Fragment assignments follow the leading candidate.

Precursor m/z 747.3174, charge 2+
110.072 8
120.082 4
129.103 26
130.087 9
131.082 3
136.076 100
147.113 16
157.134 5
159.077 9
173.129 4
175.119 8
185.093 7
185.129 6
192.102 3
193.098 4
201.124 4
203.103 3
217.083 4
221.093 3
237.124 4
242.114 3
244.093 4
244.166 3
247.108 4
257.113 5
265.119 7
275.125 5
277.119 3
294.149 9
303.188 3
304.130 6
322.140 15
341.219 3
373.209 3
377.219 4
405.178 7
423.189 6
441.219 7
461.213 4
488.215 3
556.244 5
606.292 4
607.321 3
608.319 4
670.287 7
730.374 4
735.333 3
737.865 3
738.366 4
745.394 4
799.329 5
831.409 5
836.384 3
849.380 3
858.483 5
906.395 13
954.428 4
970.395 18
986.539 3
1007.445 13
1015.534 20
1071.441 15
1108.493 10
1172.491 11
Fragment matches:
imm. F: 120.08
y1-H2O: 129.10
y1-NH3: 130.09
a2: 131.08
imm. Y: 136.08
y1: 147.11
b2: 159.08
internal-TT-H2O: 185.09
internal-GY-CO: 193.10
internal-TT: 203.10
internal-GY: 221.09
internal-YT-CO: 237.12
internal-NE: 244.09
internal-YT-H2O: 247.11
internal-YT: 265.12
y2-NH3: 277.12
y2: 294.15
b3-H2O: 304.13
b3: 322.14
y3-CH4SO: 377.22
b4-H2O: 405.18
b4: 423.19
y3: 441.22
y4: 556.24
y5-CH4SO: 606.29
y5: 670.29
y6-CH4SO: 735.33
y6: 799.33
y7-CH4SO: 849.38
y8-CH4SO: 906.40
y8: 970.40
y9-CH4SO: 1007.45
y9: 1071.44
y10-CH4SO: 1108.49
y10: 1172.49
First choice: TGYTTGNENDFM[+15.9949]K
Conf.: 0.99
PTMs: oxidation on M12
Molecular formula: C62H92N16O25S
Intensity explained: 73%
Observed mass: 1492.620 Da

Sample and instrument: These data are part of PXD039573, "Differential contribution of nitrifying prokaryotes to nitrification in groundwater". Conditions of this sample: material: groundwater filter biomass (0.2 µm); setting: karstic carbonate rock aquifer groundwater; extract: phenol-chloroform protein extract, in-gel tryptic digest. Protease used: trypsin. Instrument = Q Exactive HF; fragmentation = HCD.